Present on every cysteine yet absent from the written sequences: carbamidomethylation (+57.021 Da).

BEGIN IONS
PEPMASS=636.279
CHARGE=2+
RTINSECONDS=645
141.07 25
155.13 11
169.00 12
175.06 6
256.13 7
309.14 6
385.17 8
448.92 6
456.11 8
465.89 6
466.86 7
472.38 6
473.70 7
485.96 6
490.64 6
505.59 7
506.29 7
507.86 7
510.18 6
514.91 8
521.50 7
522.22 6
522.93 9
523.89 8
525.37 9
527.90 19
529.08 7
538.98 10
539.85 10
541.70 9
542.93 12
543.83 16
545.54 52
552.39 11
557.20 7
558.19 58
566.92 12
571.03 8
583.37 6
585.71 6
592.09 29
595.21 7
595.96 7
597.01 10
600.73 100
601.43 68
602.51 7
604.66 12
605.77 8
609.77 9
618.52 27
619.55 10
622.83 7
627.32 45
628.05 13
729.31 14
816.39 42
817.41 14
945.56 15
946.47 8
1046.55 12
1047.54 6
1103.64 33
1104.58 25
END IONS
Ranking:
- APGTESEACGHR, high
Modified residues: only the fixed ones
Molecular formula: C49H78N18O20S
Theoretical neutral mass: 1270.5360 Da
Explained intensity: 41%
Cleavages seen: 7 of 11
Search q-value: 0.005
Organism: Toxoplasma gondii
Measured neutral mass: 1270.543 Da
Order not fixed by the main ion series: E7-H11
Explained peaks:
141.07: a2
169.00: b2
175.06: y1
309.14: b4-H2O
456.11: b5
525.37: b6-H2O
552.39: y10++
583.37: y5-NH3
600.73: y11++
627.32: prec-H2O++
729.31: y6
816.39: y7
817.41: y7 M+1
945.56: y8
946.47: y8 M+1
1046.55: y9
1047.54: y9 M+1
1103.64: y10
1104.58: y10 M+1

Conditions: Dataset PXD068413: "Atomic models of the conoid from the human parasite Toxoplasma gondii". The analysed material came from Toxoplasma gondii. Cleavage enzyme: trypsin. Run on Orbitrap Eclipse. Fragments were measured at unit resolution, so match them within 0.5 m/z.